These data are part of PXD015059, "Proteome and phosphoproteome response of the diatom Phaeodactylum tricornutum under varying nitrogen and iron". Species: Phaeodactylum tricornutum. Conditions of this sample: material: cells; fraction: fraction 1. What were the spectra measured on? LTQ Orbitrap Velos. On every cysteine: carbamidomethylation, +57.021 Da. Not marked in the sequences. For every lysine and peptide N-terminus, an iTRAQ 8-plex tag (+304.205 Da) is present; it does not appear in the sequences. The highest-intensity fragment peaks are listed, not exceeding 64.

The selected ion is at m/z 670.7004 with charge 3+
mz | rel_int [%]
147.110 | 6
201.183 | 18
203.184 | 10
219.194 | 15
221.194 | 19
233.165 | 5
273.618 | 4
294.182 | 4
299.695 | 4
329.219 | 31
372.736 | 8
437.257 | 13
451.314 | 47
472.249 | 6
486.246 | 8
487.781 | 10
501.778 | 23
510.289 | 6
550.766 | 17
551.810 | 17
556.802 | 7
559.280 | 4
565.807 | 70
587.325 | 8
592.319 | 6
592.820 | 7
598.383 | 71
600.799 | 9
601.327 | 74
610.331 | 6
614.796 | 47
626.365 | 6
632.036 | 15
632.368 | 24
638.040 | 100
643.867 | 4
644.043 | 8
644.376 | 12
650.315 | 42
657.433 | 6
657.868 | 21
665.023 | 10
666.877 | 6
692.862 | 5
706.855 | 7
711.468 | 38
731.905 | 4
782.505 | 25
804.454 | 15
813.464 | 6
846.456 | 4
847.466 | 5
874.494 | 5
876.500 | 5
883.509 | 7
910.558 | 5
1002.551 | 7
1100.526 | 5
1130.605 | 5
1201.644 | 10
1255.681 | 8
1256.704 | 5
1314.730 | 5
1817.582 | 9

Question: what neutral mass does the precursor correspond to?
In daltons, 2009.079, from (m/z − 1.00728) × 3.

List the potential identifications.
1. RLT[+79.9663]SEEQALFK, 0.95

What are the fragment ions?
| m/z | ion |
|---|---|
| 299.695 | y2 2+ |
| 329.219 | b3-H3PO4 2+ |
| 372.736 | b4-H3PO4 2+ |
| 437.257 | b5-H3PO4 2+ |
| 451.314 | y1 |
| 486.246 | b5 2+ |
| 501.778 | b6-H3PO4 2+ |
| 550.766 | b6 2+ |
| 565.807 | b7-H3PO4 2+ |
| 598.383 | y2 |
| 601.327 | b8-H3PO4 2+ |
| 614.796 | b7 2+ |
| 638.040 | prec-H3PO4 3+ |
| 650.315 | b8 2+ |
| 657.433 | b3-H3PO4 |
| 657.868 | b9-H3PO4 2+ |
| 665.023 | prec-NH3 3+ |
| 706.855 | b9 2+ |
| 711.468 | y3 |
| 782.505 | y4 |
| 910.558 | y5 |
| 1002.551 | b6-H3PO4 |
| 1100.526 | b6 |
| 1130.605 | b7-H3PO4 |
| 1201.644 | b8-H3PO4 |
| 1255.681 | y8 |
| 1256.704 | y8 isotope |
| 1314.730 | b9-H3PO4 |